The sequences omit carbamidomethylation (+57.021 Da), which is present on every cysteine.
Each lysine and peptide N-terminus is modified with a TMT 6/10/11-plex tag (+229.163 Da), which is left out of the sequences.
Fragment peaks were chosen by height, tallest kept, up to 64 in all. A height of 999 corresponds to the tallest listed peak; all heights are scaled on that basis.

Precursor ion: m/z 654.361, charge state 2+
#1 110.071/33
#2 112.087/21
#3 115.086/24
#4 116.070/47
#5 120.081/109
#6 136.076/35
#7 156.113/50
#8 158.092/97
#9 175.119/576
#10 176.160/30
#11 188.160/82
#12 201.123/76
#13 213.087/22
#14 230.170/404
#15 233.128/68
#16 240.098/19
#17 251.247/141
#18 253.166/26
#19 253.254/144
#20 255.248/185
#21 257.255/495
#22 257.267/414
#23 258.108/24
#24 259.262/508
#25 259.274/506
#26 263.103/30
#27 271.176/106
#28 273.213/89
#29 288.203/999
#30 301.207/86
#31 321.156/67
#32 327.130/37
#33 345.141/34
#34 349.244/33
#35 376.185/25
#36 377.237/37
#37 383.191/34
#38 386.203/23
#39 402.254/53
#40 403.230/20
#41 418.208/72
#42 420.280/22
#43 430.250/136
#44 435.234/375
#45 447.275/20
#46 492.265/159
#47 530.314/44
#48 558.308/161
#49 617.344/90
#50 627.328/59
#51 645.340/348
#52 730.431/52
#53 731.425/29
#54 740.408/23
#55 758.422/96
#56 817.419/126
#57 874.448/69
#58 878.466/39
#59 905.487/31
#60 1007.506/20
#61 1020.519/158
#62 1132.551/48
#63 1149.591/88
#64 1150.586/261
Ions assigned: immonium R-17 at 112.087, immonium F at 120.081, y1-17 at 158.092, y1 at 175.119, cleaved tag at 230.170, y2-17 at 271.176, a1 at 273.213, y2 at 288.203, b1 at 301.207, EQS-18 internal at 327.130, EQS internal at 345.141, IFD internal at 376.185, y3-17 at 386.203, a2 at 402.254, y3 at 403.230, b2 at 430.250, a3 at 530.314, b3 at 558.308, a4 at 617.344, b4-18 at 627.328, b4 at 645.340, a5 at 730.431, b5-18 at 740.408, b5 at 758.422, y7 at 878.466, b6 at 905.487, y8 at 1007.506, b7 at 1020.519
Best match: AEQSIFDIR (prob. 0.99)
Modifications: only the fixed ones
Formula: C55[13C]4H95N14[15N]O18
Share of listed intensity explained: 47%
Cleavages seen: 8 of 8
Source protein: Alpha-1,4-N-acetylglucosaminyltransferase (MGAL_10B079203, A0A8B6DR14)

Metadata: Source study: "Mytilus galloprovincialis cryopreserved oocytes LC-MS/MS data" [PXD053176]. The origin of the sample is Mytilus galloprovincialis. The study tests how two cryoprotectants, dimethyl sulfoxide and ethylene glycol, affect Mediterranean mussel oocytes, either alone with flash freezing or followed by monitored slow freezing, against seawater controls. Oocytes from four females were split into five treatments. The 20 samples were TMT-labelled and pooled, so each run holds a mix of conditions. Proteins were proteolysed with trypsin. Spectra were acquired on LTQ Orbitrap Elite.